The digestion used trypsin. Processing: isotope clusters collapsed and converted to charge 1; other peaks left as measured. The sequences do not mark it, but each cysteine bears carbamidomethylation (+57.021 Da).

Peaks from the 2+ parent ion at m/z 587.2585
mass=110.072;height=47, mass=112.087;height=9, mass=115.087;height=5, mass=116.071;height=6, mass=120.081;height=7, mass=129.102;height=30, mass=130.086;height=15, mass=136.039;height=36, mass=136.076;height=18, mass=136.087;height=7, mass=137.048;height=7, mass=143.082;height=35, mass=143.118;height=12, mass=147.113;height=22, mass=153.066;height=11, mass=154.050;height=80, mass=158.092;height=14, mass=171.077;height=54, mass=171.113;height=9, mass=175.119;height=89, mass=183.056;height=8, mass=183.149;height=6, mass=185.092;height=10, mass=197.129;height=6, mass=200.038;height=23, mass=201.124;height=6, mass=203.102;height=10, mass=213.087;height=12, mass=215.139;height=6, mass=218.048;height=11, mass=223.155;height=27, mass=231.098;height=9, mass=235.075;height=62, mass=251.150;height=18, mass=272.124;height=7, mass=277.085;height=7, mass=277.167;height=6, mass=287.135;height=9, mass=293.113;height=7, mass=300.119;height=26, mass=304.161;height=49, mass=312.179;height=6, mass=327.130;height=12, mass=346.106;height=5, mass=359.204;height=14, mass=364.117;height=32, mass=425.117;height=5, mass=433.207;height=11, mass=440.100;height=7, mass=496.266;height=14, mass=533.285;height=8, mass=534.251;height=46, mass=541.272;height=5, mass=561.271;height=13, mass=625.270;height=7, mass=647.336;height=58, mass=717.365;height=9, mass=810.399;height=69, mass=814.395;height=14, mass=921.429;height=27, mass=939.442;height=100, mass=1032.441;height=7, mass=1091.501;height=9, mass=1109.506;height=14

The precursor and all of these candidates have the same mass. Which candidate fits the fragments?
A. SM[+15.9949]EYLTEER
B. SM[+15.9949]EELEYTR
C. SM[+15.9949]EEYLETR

Answer: A, SM[+15.9949]EYLTEER.

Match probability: 99%
Ion assignments: 175.119: y1 | 304.161: y2 | 433.207: y3 | 534.251: y4 | 647.336: y5 | 810.399: y6 | 939.442: y7 | 235.075: b2 | 364.117: b3 | 158.092: y1-17 | 287.135: y2-17 | 921.429: y7-18 | 171.077: b2-64 | 300.119: b3-64 | 346.106: b3-18 | 197.129: int LT-18 | 203.102: int TE-28 | 213.087: int TE-18 | 215.139: int LT | 231.098: int TE | 277.085: int M[+15.9949]E | 293.113: int EY | 112.087: imm. R-17 | 136.076: imm. Y